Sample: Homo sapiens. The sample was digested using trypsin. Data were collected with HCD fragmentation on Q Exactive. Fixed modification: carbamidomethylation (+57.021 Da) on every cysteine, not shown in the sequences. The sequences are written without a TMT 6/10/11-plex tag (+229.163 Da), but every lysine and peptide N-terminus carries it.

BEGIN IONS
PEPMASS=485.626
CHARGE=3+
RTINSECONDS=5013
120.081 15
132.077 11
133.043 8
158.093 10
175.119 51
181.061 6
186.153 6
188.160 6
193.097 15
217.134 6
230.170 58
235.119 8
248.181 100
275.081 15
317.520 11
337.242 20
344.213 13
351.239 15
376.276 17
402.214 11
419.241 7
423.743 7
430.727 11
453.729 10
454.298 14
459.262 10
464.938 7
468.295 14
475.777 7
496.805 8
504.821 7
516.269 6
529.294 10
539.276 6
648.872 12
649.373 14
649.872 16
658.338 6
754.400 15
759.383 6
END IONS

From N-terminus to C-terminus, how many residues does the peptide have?
8 amino acid residues.

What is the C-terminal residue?
It is arginine (R).

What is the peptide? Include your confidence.
NKPHTPFR
Conf.: 99%

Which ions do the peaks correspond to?
Imm-F 120.081; y1-NH3 158.093; y1 175.119; tag ion 230.170; b1 344.213; b2(2+) 351.239; y3-NH3 402.214; y3 419.241; b4(2+) 468.295; y6 754.400

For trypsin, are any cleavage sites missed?
Zero missed sites.

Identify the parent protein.
Kinesin-like protein KIF2A (KIF2A, O00139), residues 498 to 505 (not unique: other genes encoding it, 1).

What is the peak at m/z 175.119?
Ion: y1. m/z: 175.119. Corresponds to the last residue (R), charge 1+.